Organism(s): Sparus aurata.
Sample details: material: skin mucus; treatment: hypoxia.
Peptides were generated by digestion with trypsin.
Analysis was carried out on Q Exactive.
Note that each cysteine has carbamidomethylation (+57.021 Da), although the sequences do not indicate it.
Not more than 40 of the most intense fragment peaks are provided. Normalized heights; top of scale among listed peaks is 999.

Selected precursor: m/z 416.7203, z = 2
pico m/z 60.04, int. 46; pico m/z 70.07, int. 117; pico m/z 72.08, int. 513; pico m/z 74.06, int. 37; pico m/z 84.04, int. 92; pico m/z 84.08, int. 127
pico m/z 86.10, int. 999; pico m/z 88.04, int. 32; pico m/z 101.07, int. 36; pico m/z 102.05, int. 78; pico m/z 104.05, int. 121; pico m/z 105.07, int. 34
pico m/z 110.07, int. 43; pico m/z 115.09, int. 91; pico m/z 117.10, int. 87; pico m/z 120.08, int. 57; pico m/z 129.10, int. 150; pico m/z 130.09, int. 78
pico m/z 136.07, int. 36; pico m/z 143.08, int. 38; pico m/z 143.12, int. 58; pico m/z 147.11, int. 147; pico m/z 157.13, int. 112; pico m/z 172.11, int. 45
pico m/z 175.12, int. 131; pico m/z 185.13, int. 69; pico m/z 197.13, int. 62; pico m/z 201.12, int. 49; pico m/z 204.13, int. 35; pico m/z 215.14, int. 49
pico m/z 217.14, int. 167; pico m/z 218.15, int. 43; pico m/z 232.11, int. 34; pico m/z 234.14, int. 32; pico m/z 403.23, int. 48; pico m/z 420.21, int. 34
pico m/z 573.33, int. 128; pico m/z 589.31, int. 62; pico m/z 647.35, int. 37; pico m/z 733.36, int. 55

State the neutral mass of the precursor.
831.426 Da, the result of (m/z minus 1.00728) times 2.

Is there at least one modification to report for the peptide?
The answer is no.

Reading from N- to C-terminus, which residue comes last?
Arginine (R)

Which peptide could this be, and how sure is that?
{"VCGIIDR": "fairly high, 95%"}

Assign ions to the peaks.
imm. V = 72.08; imm. L/I = 86.10; imm. D = 88.04; y1+ = 175.12; a2+ = 232.11; y3+ = 403.23; y5+ = 573.33; y6+ = 733.36

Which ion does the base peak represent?
The identity of the m/z 86.10 peak is imm. L/I: the immonium ion of leucine or isoleucine.

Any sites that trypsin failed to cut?
The peptide contains none.